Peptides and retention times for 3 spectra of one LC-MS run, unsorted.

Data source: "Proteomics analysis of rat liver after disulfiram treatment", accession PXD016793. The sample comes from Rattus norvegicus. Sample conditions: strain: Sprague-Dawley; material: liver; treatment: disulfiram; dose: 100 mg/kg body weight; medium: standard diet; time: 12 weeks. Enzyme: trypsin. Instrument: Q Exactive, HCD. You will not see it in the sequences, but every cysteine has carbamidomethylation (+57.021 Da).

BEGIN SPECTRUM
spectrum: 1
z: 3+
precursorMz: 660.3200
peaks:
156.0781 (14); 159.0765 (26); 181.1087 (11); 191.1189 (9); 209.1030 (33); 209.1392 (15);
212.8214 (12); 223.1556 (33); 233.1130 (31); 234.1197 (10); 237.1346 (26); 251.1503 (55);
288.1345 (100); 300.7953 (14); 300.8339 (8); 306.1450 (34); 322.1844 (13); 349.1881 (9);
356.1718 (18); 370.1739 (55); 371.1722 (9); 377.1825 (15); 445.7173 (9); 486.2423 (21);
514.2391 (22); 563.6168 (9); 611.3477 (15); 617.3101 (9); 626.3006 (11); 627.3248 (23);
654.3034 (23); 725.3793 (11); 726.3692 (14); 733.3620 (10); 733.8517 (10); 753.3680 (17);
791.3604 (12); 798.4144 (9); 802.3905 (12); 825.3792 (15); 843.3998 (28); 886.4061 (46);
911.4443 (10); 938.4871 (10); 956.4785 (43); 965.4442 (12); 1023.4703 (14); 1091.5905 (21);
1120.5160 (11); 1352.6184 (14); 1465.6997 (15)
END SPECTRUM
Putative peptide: GTFAHLSELHCDKLHVD
Reliability: almost certain
Assigned peaks:
  233.1130 y2
  370.1739 y3
  611.3477 y5
  726.3692 y6
  886.4061 y7
  1023.4703 y8
  1352.6184 y11
  1465.6997 y12
  733.3620 y12 2+
  159.0765 b2
  306.1450 b3
  377.1825 b4
  514.2391 b5
  627.3248 b6
  843.3998 b8
  956.4785 b9
  288.1345 b3-H2O
  825.3792 b8-H2O
  938.4871 b9-H2O
  349.1881 a4
  486.2423 a5
  654.3034 prec-H2O 3+
  181.1087 int AH-CO
  209.1030 int AH
  209.1392 int HV-CO
  223.1556 int HL-CO
  237.1346 int HV
  251.1503 int HL
  322.1844 int AHL
  356.1718 int FAH
Eluted at 77.3 min

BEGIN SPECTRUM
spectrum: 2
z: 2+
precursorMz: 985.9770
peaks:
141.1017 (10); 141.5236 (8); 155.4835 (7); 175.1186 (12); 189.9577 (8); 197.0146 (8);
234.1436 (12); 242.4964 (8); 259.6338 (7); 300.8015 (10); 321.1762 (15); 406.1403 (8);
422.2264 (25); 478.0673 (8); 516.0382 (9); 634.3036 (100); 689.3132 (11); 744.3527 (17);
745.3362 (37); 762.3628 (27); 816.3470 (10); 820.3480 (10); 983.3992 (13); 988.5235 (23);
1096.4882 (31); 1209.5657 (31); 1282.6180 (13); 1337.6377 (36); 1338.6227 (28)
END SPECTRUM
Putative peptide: KGGETSEMYLIQPDTSSK
Reliability: almost certain
Assigned peaks:
  234.1436 y2
  321.1762 y3
  422.2264 y4
  634.3036 y6
  762.3628 y7
  988.5235 y9
  1282.6180 y11
  689.3132 b7
  820.3480 b8
  983.3992 b9
  1096.4882 b10
  1209.5657 b11
  1337.6377 b12
  744.3527 y7-H2O
  745.3362 y7-NH3
Eluted at 76.1 min

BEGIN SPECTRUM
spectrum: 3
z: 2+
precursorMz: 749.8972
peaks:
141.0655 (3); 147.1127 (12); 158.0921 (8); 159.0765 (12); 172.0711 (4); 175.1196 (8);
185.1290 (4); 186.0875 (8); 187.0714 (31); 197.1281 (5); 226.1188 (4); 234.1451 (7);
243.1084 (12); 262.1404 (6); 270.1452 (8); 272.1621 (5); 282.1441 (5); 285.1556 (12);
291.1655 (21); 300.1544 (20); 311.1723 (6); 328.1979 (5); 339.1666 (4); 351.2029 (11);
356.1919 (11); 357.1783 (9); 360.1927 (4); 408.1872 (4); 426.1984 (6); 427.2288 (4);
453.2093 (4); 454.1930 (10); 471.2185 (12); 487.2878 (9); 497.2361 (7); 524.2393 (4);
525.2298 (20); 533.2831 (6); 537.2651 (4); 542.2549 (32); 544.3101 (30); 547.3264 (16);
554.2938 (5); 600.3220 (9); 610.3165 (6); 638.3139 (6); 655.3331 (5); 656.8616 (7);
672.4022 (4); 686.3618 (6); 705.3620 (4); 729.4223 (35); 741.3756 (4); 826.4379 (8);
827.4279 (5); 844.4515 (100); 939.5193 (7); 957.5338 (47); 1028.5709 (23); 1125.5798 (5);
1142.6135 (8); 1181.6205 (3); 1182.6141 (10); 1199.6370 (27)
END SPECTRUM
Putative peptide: DALGNAIDGKGPVGSK
Reliability: almost certain
Assigned peaks:
  147.1127 y1
  234.1451 y2
  291.1655 y3
  487.2878 y5
  544.3101 y6
  672.4022 y7
  729.4223 y8
  844.4515 y9
  957.5338 y10
  1028.5709 y11
  1142.6135 y12
  1199.6370 y13
  600.3220 y13 2+
  656.8616 y14 2+
  187.0714 b2
  300.1544 b3
  357.1783 b4
  471.2185 b5
  542.2549 b6
  655.3331 b7
  826.4379 y9-H2O
  827.4279 y9-NH3
  939.5193 y10-H2O
  1125.5798 y12-NH3
  1181.6205 y13-H2O
  1182.6141 y13-NH3
  282.1441 b3-H2O
  339.1666 b4-H2O
  453.2093 b5-H2O
  454.1930 b5-NH3
  524.2393 b6-H2O
  525.2298 b6-NH3
  638.3139 b7-NH3
  159.0765 a2
  272.1621 a3
  741.3756 prec-NH3 2+
  158.0921 int NA-CO
  172.0711 int GN
  185.1290 int AL
  186.0875 int NA
  197.1281 int PV
  243.1084 int GNA
  285.1556 int LGN
  311.1723 int GPVG
  356.1919 int ALGN
Eluted at 73.3 min